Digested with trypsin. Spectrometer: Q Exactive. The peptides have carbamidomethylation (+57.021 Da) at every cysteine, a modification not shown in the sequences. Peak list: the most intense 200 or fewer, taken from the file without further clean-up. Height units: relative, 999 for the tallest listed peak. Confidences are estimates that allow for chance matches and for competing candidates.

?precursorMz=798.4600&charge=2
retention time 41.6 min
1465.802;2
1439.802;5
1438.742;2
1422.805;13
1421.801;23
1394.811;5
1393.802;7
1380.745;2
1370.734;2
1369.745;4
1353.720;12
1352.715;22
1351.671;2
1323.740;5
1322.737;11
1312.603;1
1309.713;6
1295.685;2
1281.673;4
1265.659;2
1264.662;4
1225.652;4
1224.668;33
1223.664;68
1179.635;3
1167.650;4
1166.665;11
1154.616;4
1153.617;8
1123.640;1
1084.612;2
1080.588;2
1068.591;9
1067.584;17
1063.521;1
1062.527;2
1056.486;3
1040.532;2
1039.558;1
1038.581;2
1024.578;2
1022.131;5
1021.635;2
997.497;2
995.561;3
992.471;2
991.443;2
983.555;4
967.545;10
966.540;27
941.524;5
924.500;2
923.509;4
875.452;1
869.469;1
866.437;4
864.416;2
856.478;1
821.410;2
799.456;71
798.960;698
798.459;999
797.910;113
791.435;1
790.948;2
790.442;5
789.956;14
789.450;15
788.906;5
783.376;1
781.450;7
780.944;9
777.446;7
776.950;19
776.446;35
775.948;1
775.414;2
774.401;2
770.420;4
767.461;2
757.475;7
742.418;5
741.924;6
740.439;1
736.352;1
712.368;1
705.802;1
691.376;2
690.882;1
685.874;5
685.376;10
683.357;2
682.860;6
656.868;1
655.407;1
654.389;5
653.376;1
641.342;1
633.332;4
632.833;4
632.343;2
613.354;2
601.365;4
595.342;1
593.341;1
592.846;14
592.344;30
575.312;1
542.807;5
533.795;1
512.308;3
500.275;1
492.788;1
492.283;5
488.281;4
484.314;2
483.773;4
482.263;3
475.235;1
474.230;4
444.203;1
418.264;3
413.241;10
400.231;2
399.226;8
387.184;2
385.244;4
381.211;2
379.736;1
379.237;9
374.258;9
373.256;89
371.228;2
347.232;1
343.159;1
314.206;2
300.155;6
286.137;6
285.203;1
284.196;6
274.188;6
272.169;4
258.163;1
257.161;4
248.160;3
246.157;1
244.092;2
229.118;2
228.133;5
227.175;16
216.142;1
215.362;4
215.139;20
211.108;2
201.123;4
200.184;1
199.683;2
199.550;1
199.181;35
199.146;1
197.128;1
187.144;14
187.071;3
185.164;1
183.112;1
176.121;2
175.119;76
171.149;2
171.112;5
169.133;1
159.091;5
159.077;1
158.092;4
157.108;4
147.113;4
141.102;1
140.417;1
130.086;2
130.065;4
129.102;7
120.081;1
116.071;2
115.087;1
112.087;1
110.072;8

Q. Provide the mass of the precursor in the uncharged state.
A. With 1.00728 as the proton mass, (m/z − 1.00728) × 2 = 1594.905 Da.

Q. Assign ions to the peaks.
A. 175.119 is y1+ +R; 274.188 is y2+ +V; 373.256 is y3+ +V; 488.281 is y4+ +D; 601.365 is y5+ +L; 757.475 is y6+ +R; 983.555 is y8+ +PE; 492.283 is y8++; 1084.612 is y9+ +T; 542.807 is y9++; 592.344 is y10++ +V; 656.868 is y11++ +E; 1369.745 is y12+ +G; 685.376 is y12++; 741.924 is y13++ +I; 227.175 is b2+ +II; 284.196 is b3+ +G; 413.241 is b4+ +E; 512.308 is b5+ +V; 613.354 is b6+ +T; 995.561 is b9+ +PER; 1223.664 is b11+ +LD; 1322.737 is b12+ +V; 1421.801 is b13+ +V; 157.108 is y1-H2O+; 158.092 is y1-NH3+; 257.161 is y2-NH3+; 740.439 is y6-NH3+; 869.469 is y7-NH3+; 966.540 is y8-NH3+; 483.773 is y8-NH3++; 1067.584 is y9-NH3+; 533.795 is y9-H2O++; 1166.665 is y10-NH3+; 1295.685 is y11-NH3+; 1352.715 is y12-NH3+; 1465.802 is y13-NH3+; 595.342 is b6-H2O+; 199.181 is a2+; 385.244 is a4+; 484.314 is a5+; 1393.802 is a13+; 789.450 is prec-H2O++; 798.459 is prec++; 159.077 is internal GE-CO; 171.112 is internal IG; 171.149 is internal VV-CO; 183.112 is internal VT-H2O; 187.071 is internal GE; 199.146 is internal VV; 201.123 is internal VT; 211.108 is internal EV-H2O; 229.118 is internal EV; 286.137 is internal GEV; 300.155 is internal IGE; 399.226 is internal IGEV; 112.087 is R-NH3 immonium; 176.121 is y1+ isotope; 200.184 is a2+ isotope; 258.163 is y2-NH3+ isotope; 374.258 is y3+ isotope; 400.231 is internal IGEV isotope; 492.788 is y8++ isotope; 592.846 is y10++ isotope; 685.874 is y12++ isotope; 789.956 is prec-H2O++ isotope; 798.960 is prec++ isotope; 799.456 is prec++ 2nd isotope; 967.545 is y8-NH3+ isotope; 1068.591 is y9-NH3+ isotope; 1224.668 is b11+ isotope; 1323.740 is b12+ isotope; 1353.720 is y12-NH3+ isotope; 1394.811 is a13+ isotope; 1422.805 is b13+ isotope

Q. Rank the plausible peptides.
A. IIGEVTPERLDVVR, confident, 99%

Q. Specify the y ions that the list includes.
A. y1, y2, y3, y4, y5, y6, y8, y9, y10, y11, y12 and y13.

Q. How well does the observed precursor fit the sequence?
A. With a calculated m/z of 798.4594, the error comes to +0.7 ppm.